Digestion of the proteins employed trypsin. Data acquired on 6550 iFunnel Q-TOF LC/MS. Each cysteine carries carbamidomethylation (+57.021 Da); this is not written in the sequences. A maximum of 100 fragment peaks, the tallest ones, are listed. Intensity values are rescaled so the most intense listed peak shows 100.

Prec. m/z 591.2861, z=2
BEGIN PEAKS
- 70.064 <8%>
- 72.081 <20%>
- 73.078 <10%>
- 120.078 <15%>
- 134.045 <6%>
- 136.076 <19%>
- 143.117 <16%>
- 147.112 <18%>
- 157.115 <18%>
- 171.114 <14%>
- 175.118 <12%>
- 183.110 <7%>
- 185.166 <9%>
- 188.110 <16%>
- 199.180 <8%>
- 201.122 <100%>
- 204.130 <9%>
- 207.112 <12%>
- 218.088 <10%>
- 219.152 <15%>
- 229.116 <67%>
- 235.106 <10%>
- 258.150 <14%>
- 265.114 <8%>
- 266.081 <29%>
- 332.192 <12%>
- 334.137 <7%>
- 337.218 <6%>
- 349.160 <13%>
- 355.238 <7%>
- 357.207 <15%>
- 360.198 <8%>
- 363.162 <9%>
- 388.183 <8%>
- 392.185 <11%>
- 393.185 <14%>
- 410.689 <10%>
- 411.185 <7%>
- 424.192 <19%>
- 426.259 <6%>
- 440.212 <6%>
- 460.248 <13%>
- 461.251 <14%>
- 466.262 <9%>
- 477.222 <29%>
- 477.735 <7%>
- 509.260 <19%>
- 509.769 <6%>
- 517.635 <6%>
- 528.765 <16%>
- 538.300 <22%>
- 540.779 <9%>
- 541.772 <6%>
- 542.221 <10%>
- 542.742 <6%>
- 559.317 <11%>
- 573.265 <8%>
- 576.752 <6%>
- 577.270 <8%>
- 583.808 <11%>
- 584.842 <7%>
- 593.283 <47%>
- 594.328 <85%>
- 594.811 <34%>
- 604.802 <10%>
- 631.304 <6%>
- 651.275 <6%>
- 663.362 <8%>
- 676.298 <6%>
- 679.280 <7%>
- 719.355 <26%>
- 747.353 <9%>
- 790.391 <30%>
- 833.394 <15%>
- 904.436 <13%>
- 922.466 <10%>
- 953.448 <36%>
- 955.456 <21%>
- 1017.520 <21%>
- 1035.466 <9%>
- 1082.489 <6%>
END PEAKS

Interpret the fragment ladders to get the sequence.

The precursor sits at m/z 591.2861 with charge 2+, so the neutral mass is 1180.558 Da.

In the y series, reading runs from the C-terminus and begins at water plus a proton (19.018):
y1 147.112: +128.094 = K
y3 332.192: +185.080 = a gap that could be A + N, or G + Q
y4 460.248: +128.056 = Q
y5 559.317: +99.069 = V
y6 719.355: +160.038 = C(+57.02)
y7 790.391: +71.036 = A
y8 953.448: +163.057 = Y
y9 1082.489: +129.041 = E
MH+ exceeds the last y ion by 99.08, corresponding to V

Series: b; read from: N-terminus; start: a proton (1.007):
b2 229.116: +228.109 = a gap that could be D + L/I, or E + V, or M + P
b3 392.185: +163.069 = Y
b(n) 1035.466: +643.281 = a gap (residues unknown)
The whole peptide (MH+ - H2O) lies 128.09 above the last b ion, matching K

Result: VEYACVQ[gap 185.080]K, incomplete where a mass is shown.

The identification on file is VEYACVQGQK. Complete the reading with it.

185.080 = GQ (calculated 185.080)
Total: 1180.555 Da calculated, 1180.558 Da from the precursor.

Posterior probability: 0.90
Assigned peaks: imm(V) 72.081 | imm(Y) 136.076 | y1 147.112 | a2 201.122 | b2 229.116 | y3 332.192 | b3 392.185 | y4 460.248 | y8++ 477.222 | y5 559.317 | y6 719.355 | y7 790.391 | y8 953.448 | b9 1035.466 | y9 1082.489